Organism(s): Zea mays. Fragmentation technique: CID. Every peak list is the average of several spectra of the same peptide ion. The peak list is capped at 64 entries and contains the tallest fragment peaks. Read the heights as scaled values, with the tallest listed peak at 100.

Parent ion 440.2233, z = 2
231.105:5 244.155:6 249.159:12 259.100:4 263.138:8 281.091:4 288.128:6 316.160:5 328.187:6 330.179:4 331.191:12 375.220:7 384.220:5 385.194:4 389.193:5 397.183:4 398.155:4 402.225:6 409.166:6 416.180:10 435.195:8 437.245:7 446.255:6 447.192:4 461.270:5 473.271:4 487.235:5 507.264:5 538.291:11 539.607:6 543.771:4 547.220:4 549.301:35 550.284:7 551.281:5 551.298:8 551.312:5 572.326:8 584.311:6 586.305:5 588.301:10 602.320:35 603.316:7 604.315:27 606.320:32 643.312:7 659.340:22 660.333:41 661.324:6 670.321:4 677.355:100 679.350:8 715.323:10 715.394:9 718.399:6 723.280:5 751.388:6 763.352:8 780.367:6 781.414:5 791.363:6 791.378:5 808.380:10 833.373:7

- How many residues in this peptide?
  Number of residues: 8.

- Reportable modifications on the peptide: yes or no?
  No.

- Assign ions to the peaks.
  - y2 +PK, 244.155
- y3 +S, 331.191
- y4 +A, 402.225
- y5 +F, 549.301
- y6 +Q, 677.355
- y7 +M, 808.380
- y4-H2O, 384.220
- y4-NH3, 385.194
- y6-H2O, 659.340
- y6-NH3, 660.333
- y6-H2O²⁺, 330.179
- y7-NH3, 791.378
- b7-H2O, 715.323

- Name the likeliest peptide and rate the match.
  AMQFASPK
Confidence: very strong
Not ruled out: nothing close

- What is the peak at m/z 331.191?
  m/z 331.191 corresponds to y3, i.e. the last 3 residues (SPK), charge 1+.

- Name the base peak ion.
  m/z 677.355: y6, the last 6 residues (QFASPK), charge 1+.

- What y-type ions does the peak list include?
  y2, y3, y4, y5, y6 and y7.